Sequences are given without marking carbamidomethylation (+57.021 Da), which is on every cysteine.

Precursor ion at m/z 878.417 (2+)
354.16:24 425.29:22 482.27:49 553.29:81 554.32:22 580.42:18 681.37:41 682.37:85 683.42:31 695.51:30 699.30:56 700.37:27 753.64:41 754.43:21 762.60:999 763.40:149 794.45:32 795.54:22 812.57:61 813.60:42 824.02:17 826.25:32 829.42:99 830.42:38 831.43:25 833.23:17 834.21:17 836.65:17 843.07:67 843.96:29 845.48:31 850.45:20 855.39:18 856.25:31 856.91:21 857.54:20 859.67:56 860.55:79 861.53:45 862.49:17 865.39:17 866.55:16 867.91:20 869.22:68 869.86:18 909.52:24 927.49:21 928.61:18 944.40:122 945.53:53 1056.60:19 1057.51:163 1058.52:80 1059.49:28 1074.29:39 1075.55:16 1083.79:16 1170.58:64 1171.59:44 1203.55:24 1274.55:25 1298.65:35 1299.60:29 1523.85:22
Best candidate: MTPQQILDFEAGYSR
Reliability: 0.50
Runners-up: MTPQQLLDFEAGYSR (prob. 0.50)
Peak identities under the best match:
| m/z | ion |
|---|---|
| 425.29 | y3 |
| 482.27 | y4 |
| 553.29 | y5 |
| 829.42 | y7 |
| 944.40 | y8 |
| 1057.51 | y9 |
| 1170.58 | y10 |
| 1298.65 | y11 |
| 1523.85 | y13 |
| 762.60 | y13 2+ |
| 699.30 | b6 |
| 812.57 | b7 |
| 927.49 | b8 |
| 1203.55 | b10 |
| 1274.55 | b11 |
| 681.37 | b6-H2O |
| 794.45 | b7-H2O |
| 909.52 | b8-H2O |
| 682.37 | y6 or b6-NH3 |
| 554.32 | y5 13C |
| 700.37 | b6 13C |
| 830.42 | y7 13C |
| 945.53 | y8 13C |
| 1058.52 | y9 13C |
| 1171.59 | y10 13C |
| 1299.60 | y11 13C |

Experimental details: Enzyme: trypsin. Note that the instrument was LTQ Orbitrap Velos. Fragment masses are of low resolution, good to about 0.5 m/z.